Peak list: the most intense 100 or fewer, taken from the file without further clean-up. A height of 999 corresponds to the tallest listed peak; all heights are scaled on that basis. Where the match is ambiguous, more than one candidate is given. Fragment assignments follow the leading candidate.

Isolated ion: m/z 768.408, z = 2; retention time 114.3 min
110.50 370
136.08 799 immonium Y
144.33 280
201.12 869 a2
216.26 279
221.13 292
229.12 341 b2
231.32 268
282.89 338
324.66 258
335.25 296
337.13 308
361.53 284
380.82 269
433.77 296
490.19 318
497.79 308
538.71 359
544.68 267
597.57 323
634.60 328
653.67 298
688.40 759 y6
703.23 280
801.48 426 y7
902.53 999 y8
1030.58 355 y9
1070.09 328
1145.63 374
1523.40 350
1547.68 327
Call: DLYNQTLGLELTR 0.90
PTMs: none
Chemical formula: C67H110N18O23
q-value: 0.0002
Protein: Envoplakin-like (LOC115575925, A0A671U1W8)
Position in protein: 158-170
Protein's organism: Sparus aurata

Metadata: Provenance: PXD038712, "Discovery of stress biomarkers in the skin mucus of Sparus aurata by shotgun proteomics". The sample was sourced from Sparus aurata. The sample: material: skin mucus; treatment: hypoxia. The proteins had been digested by trypsin. MS instrument: Q Exactive.